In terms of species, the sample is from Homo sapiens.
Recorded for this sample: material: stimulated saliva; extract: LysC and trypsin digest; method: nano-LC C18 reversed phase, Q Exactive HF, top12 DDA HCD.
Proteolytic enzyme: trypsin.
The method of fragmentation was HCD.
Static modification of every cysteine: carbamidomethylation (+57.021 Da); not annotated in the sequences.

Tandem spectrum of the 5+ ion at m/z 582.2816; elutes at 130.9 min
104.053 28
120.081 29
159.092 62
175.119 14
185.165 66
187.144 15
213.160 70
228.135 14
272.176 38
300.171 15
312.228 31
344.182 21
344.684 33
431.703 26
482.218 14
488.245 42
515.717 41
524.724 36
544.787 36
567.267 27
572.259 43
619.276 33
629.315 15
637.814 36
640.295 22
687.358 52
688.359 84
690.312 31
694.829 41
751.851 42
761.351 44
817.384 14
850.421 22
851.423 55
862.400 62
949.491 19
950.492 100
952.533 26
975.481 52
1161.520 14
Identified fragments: imm. M at 104.05; imm. F at 120.08; imm. W at 159.09; y1 at 175.12; b2 at 228.14; internal-WI-CO at 272.18; internal-WI at 300.17; y7^2+ at 431.70; y3 at 482.22; y8^2+ at 488.25; b10-H2O^2+ at 515.72; b10^2+ at 524.72; y9^2+ at 544.79; b11-H2O^2+ at 572.26; y4 at 619.28; y10-NH3^2+ at 629.32; y5 at 690.31; b13^2+ at 694.83; b14^2+ at 751.85; y6 at 761.35; y7 at 862.40; y8 at 975.48; b11 at 1161.52
Sequences that fit: {"LNNAHHCGGSLINNMWILTAAHCFR": 0.99}
Precursor mass error: +2.6 ppm
Matched intensity: 53%
Bonds covered: 13 of 24
Source protein: Transmembrane protease serine 11D (TMPRSS11D, O60235)
Protein's organism: Homo sapiens
Observed mass: 2906.372 Da
Residues whose order the peaks leave open: L1-N2, N3-S10, I12-N13, M15-W16, C23-F24